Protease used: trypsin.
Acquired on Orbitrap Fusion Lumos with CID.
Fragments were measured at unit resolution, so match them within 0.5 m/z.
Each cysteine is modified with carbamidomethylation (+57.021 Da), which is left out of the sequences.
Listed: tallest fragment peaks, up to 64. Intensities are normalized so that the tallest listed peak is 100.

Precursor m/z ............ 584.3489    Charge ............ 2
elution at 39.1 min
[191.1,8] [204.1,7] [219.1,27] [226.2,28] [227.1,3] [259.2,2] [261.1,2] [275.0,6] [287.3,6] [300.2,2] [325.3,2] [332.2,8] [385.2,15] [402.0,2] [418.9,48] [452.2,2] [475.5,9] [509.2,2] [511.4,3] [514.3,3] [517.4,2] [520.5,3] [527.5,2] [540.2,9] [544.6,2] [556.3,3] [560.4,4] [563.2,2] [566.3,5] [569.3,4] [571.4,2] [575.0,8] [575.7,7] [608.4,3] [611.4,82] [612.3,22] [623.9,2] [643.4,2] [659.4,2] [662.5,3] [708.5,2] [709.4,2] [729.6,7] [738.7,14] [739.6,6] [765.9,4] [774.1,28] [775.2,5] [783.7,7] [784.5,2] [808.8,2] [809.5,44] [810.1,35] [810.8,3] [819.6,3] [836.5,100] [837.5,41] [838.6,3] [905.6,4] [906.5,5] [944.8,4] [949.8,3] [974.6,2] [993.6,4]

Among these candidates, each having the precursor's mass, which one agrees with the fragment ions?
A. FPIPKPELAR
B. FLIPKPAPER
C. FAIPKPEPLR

Candidate C.

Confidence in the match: 0.99
Fragment assignments: 191.1 is a2 | 219.1 is b2 | 332.2 is b3 | 385.2 is y3 | 418.9 is y7^2 | 475.5 is y8^2 | 514.3 is y4 | 540.2 is b5-NH3 | 611.4 is y5 | 612.3 is y5 M+1 | 819.6 is y7-NH3 | 836.5 is y7 | 837.5 is y7 M+1 | 993.6 is b9